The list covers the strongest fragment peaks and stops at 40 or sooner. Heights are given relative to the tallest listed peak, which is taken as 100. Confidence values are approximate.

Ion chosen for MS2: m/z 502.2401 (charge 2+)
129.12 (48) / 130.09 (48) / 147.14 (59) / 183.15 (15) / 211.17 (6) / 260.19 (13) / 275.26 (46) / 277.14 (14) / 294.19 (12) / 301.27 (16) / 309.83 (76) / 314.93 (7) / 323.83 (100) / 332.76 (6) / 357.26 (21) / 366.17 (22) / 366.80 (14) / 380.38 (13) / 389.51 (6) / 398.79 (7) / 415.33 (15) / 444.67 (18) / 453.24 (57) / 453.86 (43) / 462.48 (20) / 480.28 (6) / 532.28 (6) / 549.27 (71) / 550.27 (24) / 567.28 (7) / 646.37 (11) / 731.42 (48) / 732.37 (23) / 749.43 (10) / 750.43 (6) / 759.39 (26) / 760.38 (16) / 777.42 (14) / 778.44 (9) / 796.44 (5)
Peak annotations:
ion	m/z
y(1)	147.14
y(2)	260.19
y(3)	357.26
b(2)	294.19
b(4)	480.28
y(1)-H2O	129.12
b(2)-NH3	277.14
b(5)-H3PO4	549.27
b(5)-H3PO4++	275.26
b(6)-H3PO4	646.37
b(6)-H3PO4++	323.83
b(7)-H3PO4	759.39
b(7)-H3PO4++	380.38
precursor-H3PO4++	453.24
b(5)-H3PO4 isotope	550.27
b(7)-H3PO4 isotope	760.38
Possible sequences:
1) HREGS[Phospho]PLK (confident, 99%)
Elemental formula: C39H67N14O15P
Share of listed intensity explained: 54%
Backbone bonds with an ion: 5 of 7

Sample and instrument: Sampled organism(s): Mus musculus. Instrument | Orbitrap Fusion Lumos. Fragment masses are of low resolution, good to about 0.5 m/z.